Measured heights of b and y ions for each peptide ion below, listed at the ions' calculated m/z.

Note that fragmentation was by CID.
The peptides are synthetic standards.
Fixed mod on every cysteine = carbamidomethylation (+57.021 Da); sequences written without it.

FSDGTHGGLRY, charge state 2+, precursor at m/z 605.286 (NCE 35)
(1062.4963 | 3) [y10] (1028.4908 | 1) [b10] (975.4643 | 15) [y9] (872.3897 | 6) [b9] (860.4373 | 21) [y8] (803.4158 | 12) [y7] (759.3057 | 3) [b8] (702.3682 | 74) [y6] (702.2842 | 74) [b7] (645.2627 | 23) [b6]
(565.3093 | 100) [y5] (531.7518 | 47) [y10^2] (514.7490 | 58) [b10^2] (508.2878 | 25) [y4] (508.2038 | 25) [b5] (488.2358 | 50) [y9^2] (451.2664 | 6) [y3] (430.7223 | 66) [y8^2] (407.1561 | 5) [b4] (402.2116 | 8) [y7^2]
(380.1565 | 1) [b8^2] (351.6877 | 34) [y6^2] (351.6457 | 34) [b7^2] (350.1347 | 5) [b3] (338.1823 | 8) [y2] (323.1350 | 1) [b6^2] (283.1583 | 1) [y5^2] (235.1077 | 4) [b2] (182.0812 | 1) [y1]

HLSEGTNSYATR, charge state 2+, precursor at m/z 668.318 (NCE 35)
(1198.5698 | 12) [y11] (1161.5171 | 1) [b11] (1085.4858 | 100) [y10] (1060.4694 | 2) [b10] (998.4537 | 14) [y9] (989.4323 | 1) [b9] (869.4112 | 17) [y8] (826.3690 | 1) [b8] (812.3897 | 3) [y7] (739.3369 | 1) [b7]
(711.3420 | 4) [y6] (625.2940 | 1) [b6] (599.7886 | 3) [y11^2] (597.2991 | 2) [y5] (581.2622 | 1) [b11^2] (543.2465 | 1) [y10^2] (530.7383 | 1) [b10^2] (524.2463 | 1) [b5] (510.2671 | 2) [y4] (499.7305 | 1) [y9^2]
(495.2198 | 1) [b9^2] (467.2249 | 4) [b4] (435.2092 | 1) [y8^2] (413.6881 | 1) [b8^2] (406.6985 | 1) [y7^2] (356.1747 | 1) [y6^2] (347.2037 | 1) [y3] (338.1823 | 2) [b3] (276.1666 | 1) [y2] (251.1503 | 28) [b2]

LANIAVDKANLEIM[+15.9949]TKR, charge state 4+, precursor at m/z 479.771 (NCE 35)
(1504.8152 | 1) [y13] (1252.6896 | 1) [b12] (1123.6470 | 1) [b11] (1091.5878 | 1) [y9] (1020.5507 | 1) [y8] (1010.5629 | 1) [b10] (906.5077 | 1) [y7] (901.9933 | 1) [y16^2] (896.5200 | 1) [b9] (871.4795 | 1) [b16^2]
(866.4747 | 1) [y15^2] (825.4828 | 1) [b8] (809.4532 | 5) [y14^2] (807.4320 | 1) [b15^2] (793.4236 | 4) [y6] (756.9081 | 1) [b14^2] (752.9113 | 100) [y13^2] (717.3927 | 47) [y12^2] (697.3879 | 2) [b7] (683.3904 | 1) [b13^2]
(667.8585 | 24) [y11^2] (664.3810 | 8) [y5] (626.8484 | 6) [b12^2] (582.3610 | 8) [b6] (581.3221 | 8) [b16^3] (562.3271 | 7) [b11^2] (551.2970 | 15) [y4] (510.7790 | 6) [y8^2] (448.7636 | 1) [b9^2] (445.5747 | 11) [y11^3]
(413.2451 | 6) [b8^2] (412.2554 | 24) [b4] (404.2616 | 6) [y3] (332.6942 | 1) [y5^2] (303.2139 | 2) [y2] (299.1714 | 46) [b3] (202.6344 | 1) [y3^2] (185.1284 | 40) [b2] (184.4372 | 1) [y4^3] (175.1190 | 3) [y1]
(152.1106 | 1) [y2^2] (135.4254 | 1) [y3^3]

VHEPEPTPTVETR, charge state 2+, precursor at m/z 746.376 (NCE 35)
(1317.6321 | 1) [b12] (1255.6165 | 22) [y11] (1216.5845 | 4) [b11] (1126.5739 | 100) [y10] (1087.5419 | 1) [b10] (1029.5211 | 2) [y9] (988.4734 | 1) [b9] (900.4785 | 15) [y8] (887.4258 | 1) [b8] (803.4258 | 1) [y7]
(790.3730 | 1) [b7] (702.3781 | 12) [y6] (696.8413 | 9) [y12^2] (689.3253 | 1) [b6] (628.3119 | 4) [y11^2] (608.7958 | 1) [b11^2] (605.3253 | 1) [y5] (592.2725 | 5) [b5] (563.7906 | 1) [y10^2] (544.2745 | 1) [b10^2]
(515.2642 | 1) [y9^2] (504.2776 | 1) [y4] (463.2299 | 1) [b4] (450.7429 | 1) [y8^2] (444.2165 | 1) [b8^2] (405.2092 | 3) [y3] (402.2165 | 1) [y7^2] (366.1772 | 50) [b3] (351.6927 | 1) [y6^2] (345.1663 | 1) [b6^2]
(276.1666 | 4) [y2] (237.1346 | 18) [b2]

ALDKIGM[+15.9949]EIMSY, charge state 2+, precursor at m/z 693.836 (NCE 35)
(1205.5905 | 9) [b11] (1202.5432 | 9) [y10] (1118.5585 | 100) [b10] (1087.5162 | 4) [y9] (987.5179 | 83) [b9] (959.4213 | 9) [y8] (874.4339 | 17) [b8] (846.3372 | 16) [y7] (789.3157 | 6) [y6] (745.3913 | 13) [b7]
(658.3173 | 2) [y11^2] (642.2803 | 6) [y5] (603.2989 | 98) [b11^2] (601.7752 | 9) [y10^2] (598.3559 | 8) [b6] (559.7828 | 36) [b10^2] (544.2618 | 1) [y9^2] (541.3344 | 22) [b5] (513.2377 | 8) [y4] (494.2626 | 16) [b9^2]
(437.7206 | 4) [b8^2] (428.2504 | 10) [b4] (400.1537 | 29) [y3] (373.1993 | 1) [b7^2] (300.1554 | 4) [b3] (269.1132 | 48) [y2]

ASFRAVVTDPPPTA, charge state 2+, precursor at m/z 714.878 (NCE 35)
(1339.7004 | 1) [b13] (1270.6790 | 1) [y12] (1238.6528 | 1) [b12] (1141.6000 | 2) [b11] (1123.6106 | 1) [y11] (1044.5472 | 8) [b10] (967.5095 | 2) [y10] (947.4945 | 100) [b9] (896.4724 | 1) [y9] (832.4676 | 14) [b8]
(797.4039 | 11) [y8] (731.4199 | 19) [b7] (698.3356 | 17) [y7] (679.3591 | 11) [y13^2] (670.3539 | 26) [b13^2] (632.3515 | 14) [b6] (619.8300 | 5) [b12^2] (597.2878 | 15) [y6] (571.3036 | 8) [b11^2] (562.3090 | 1) [y11^2]
(533.2831 | 2) [b5] (482.2609 | 83) [y5] (474.2509 | 1) [b9^2] (462.2459 | 2) [b4] (385.2082 | 14) [y4] (366.2136 | 1) [b7^2] (306.1448 | 1) [b3] (288.1554 | 3) [y3]

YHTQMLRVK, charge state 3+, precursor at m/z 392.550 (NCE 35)
(930.4614 | 1) [b7] (774.4655 | 1) [y6] (774.3604 | 1) [b6] (661.2762 | 4) [b5] (646.4069 | 9) [y5] (530.2358 | 6) [b4] (515.3664 | 27) [y4] (515.2686 | 27) [b8^2] (506.7897 | 49) [y8^2] (465.7343 | 8) [b7^2]
(438.2602 | 100) [y7^2] (402.2823 | 8) [y3] (402.1772 | 8) [b3] (331.1418 | 1) [b5^2] (323.7071 | 3) [y5^2] (301.1295 | 45) [b2] (265.6215 | 1) [b4^2] (258.1868 | 1) [y4^2] (246.1812 | 1) [y2] (201.6448 | 1) [y3^2]
(201.5922 | 1) [b3^2] (151.0684 | 1) [b2^2] (147.1128 | 4) [y1]

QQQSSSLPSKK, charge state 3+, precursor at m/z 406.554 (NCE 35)
(746.4407 | 1) [y7] (659.4086 | 3) [y6] (646.2791 | 16) [b6] (572.3766 | 2) [y5] (545.2986 | 3) [y10^2] (536.2751 | 3) [b10^2] (481.2693 | 47) [y9^2] (459.2926 | 100) [y4] (417.2400 | 54) [y8^2] (385.1830 | 4) [b3]
(373.7240 | 16) [y7^2] (362.2398 | 15) [y3] (330.2080 | 10) [y6^2] (286.6920 | 4) [y5^2] (257.1244 | 6) [b2] (230.1499 | 30) [y4^2] (181.6235 | 3) [y3^2] (147.1128 | 5) [y1]

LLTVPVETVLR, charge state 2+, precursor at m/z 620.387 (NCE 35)
(1126.6830 | 1) [y10] (1065.6554 | 1) [b10] (1013.5990 | 24) [y9] (952.5714 | 1) [b9] (912.5513 | 7) [y8] (853.5029 | 1) [b8] (813.4828 | 100) [y7] (752.4553 | 1) [b7] (716.4301 | 1) [y6] (623.4127 | 1) [b6]
(617.3617 | 1) [y5] (563.8452 | 1) [y10^2] (524.3442 | 1) [b5] (507.3031 | 1) [y9^2] (488.3191 | 2) [y4] (456.7793 | 3) [y8^2] (427.2915 | 13) [b4] (387.2714 | 1) [y3] (358.7187 | 1) [y6^2] (328.2231 | 7) [b3]
(288.2030 | 1) [y2] (227.1754 | 6) [b2] (175.1190 | 1) [y1]

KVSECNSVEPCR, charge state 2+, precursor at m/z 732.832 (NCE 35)
(1336.5620 | 23) [y11] (1290.5453 | 5) [b11] (1237.4937 | 69) [y10] (1150.4615 | 12) [y9] (1130.5146 | 1) [b10] (1033.4619 | 58) [b9] (1021.4190 | 34) [y8] (904.4193 | 16) [b8] (861.3883 | 17) [y7] (805.3509 | 4) [b7]
(747.3454 | 17) [y6] (718.3188 | 5) [b6] (668.7847 | 8) [y11^2] (660.3134 | 15) [y5] (645.7763 | 1) [b11^2] (619.2504 | 1) [y10^2] (604.2759 | 4) [b5] (561.2449 | 30) [y4] (517.2346 | 1) [b9^2] (511.2131 | 1) [y8^2]
(444.2453 | 5) [b4] (432.2024 | 100) [y3] (403.1791 | 1) [b7^2] (374.1763 | 1) [y6^2] (335.1496 | 2) [y2] (315.2027 | 1) [b3] (228.1707 | 2) [b2]

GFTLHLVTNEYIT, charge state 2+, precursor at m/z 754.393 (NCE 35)
(1388.7208 | 1) [b12] (1303.6892 | 1) [y11] (1275.6368 | 26) [b11] (1202.6416 | 1) [y10] (1112.5735 | 13) [b10] (1089.5575 | 1) [y9] (983.5309 | 5) [b9] (952.4986 | 1) [y8] (869.4880 | 5) [b8] (839.4146 | 1) [y7]
(768.4403 | 15) [b7] (740.3461 | 9) [y6] (725.8824 | 1) [y12^2] (694.8641 | 100) [b12^2] (669.3719 | 2) [b6] (652.3483 | 1) [y11^2] (638.3220 | 33) [b11^2] (601.8244 | 1) [y10^2] (556.7904 | 3) [b10^2] (545.2824 | 1) [y9^2]
(525.2555 | 2) [y4] (492.2691 | 1) [b9^2] (435.2476 | 1) [b8^2] (419.2289 | 1) [b4] (396.2129 | 2) [y3] (335.1896 | 1) [b6^2] (306.1448 | 1) [b3] (233.1496 | 2) [y2]

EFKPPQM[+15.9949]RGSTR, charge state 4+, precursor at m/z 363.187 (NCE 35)
(874.4128 | 1) [b7] (723.3566 | 1) [y6] (660.8457 | 1) [y11^2] (599.3188 | 2) [b5] (587.7873 | 1) [b10^2] (587.3115 | 1) [y10^2] (576.3212 | 1) [y5] (523.2640 | 2) [y9^2] (515.7606 | 1) [b8^2] (502.2660 | 1) [b4]
(474.7376 | 17) [y8^2] (440.8996 | 8) [y11^3] (426.2112 | 31) [y7^2] (420.2201 | 3) [y4] (405.2133 | 1) [b3] (392.1940 | 100) [b10^3] (391.8767 | 1) [y10^3] (364.1923 | 1) [b6^2] (363.1987 | 1) [y3] (363.1833 | 1) [b9^3]
(362.1819 | 1) [y6^2] (349.1784 | 16) [y9^3] (344.1761 | 1) [b8^3] (316.8275 | 11) [y8^3] (300.1630 | 8) [b5^2] (288.6642 | 5) [y5^2] (284.4766 | 1) [y7^3] (277.1183 | 6) [b2] (276.1666 | 1) [y2] (251.6366 | 1) [b4^2]
(203.1103 | 1) [b3^2] (182.1030 | 1) [y3^2] (175.1190 | 2) [y1]

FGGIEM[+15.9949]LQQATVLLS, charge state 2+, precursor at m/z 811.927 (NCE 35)
(1418.7560 | 3) [y13] (1404.7191 | 37) [b13] (1291.6351 | 100) [b12] (1248.6504 | 4) [y11] (1192.5667 | 19) [b11] (1119.6078 | 10) [y10] (1091.5190 | 20) [b10] (1020.4819 | 33) [b9] (972.5724 | 6) [y9] (892.4233 | 31) [b8]
(859.4883 | 10) [y8] (764.3647 | 20) [b7] (731.4298 | 42) [y7] (651.2807 | 17) [b6] (603.3712 | 12) [y6] (532.3341 | 16) [y5] (504.2453 | 9) [b5] (431.2864 | 7) [y4] (375.2027 | 3) [b4] (332.2180 | 30) [y3]
(262.1186 | 2) [b3]

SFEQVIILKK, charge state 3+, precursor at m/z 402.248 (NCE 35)
(930.5295 | 1) [b8] (841.5870 | 1) [y7] (817.4454 | 1) [b7] (713.5284 | 1) [y6] (704.3614 | 1) [b6] (614.4600 | 2) [y5] (591.2773 | 4) [b5] (559.3526 | 12) [y9^2] (529.8159 | 1) [b9^2] (501.3759 | 7) [y4]
(492.2089 | 1) [b4] (485.8184 | 100) [y8^2] (421.2971 | 4) [y7^2] (388.2918 | 4) [y3] (364.1503 | 1) [b3] (357.2678 | 1) [y6^2] (307.7336 | 2) [y5^2] (275.2078 | 1) [y2] (251.1916 | 1) [y4^2] (235.1077 | 11) [b2]
(194.6496 | 1) [y3^2] (147.1128 | 1) [y1]